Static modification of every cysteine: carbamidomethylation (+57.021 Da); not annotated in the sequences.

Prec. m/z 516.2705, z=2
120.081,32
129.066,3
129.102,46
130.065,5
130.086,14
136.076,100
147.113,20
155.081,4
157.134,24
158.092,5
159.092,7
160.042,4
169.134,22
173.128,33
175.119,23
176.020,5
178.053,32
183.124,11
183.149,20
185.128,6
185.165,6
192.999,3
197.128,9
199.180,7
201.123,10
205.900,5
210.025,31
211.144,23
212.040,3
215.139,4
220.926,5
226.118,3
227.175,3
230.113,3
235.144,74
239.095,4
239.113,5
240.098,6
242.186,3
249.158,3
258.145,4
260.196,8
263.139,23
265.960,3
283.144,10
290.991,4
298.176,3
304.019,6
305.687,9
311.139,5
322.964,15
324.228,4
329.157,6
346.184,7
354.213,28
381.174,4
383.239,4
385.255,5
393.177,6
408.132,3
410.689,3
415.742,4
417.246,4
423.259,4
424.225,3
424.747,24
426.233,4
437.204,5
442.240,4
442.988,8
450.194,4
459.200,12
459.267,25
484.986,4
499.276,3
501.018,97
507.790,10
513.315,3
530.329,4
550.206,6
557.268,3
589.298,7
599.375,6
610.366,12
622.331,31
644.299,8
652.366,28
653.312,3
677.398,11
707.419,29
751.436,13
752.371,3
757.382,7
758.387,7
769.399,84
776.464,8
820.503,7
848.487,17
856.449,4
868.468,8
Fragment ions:
120.081: imm F
136.076: imm Y
158.092: y1-NH3
175.119: y1
235.144: a2
263.139: b2
329.157: y3-NH3
346.184: y3
424.225: int. FYL
442.240: y4-NH3
459.267: y4
622.331: y5
752.371: y6-NH3
769.399: y6
868.468: y7
Sequences that fit:
- YVFYLNGR (confident)
Modifications: none
Molecular formula: C50H70N12O12
Mass error: +2.7 ppm
Share of listed intensity explained: 33%
Bond coverage: 6 of 7
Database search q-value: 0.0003
Protein match: NACHT, LRR and PYD domains-containing protein 14 (NLRP14, Q86W24)
Protein positions: 212-219
Organism: Homo sapiens
Neutral mass: 1030.526 Da

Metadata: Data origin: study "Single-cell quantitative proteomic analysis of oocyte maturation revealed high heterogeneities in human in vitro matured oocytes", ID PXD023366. The sample comes from Homo sapiens. Sample details: material: oocyte (single cell); time: metaphase II; treatment: in vitro maturation. The proteins underwent trypsin digestion. Data were collected with HCD fragmentation on Q Exactive HF.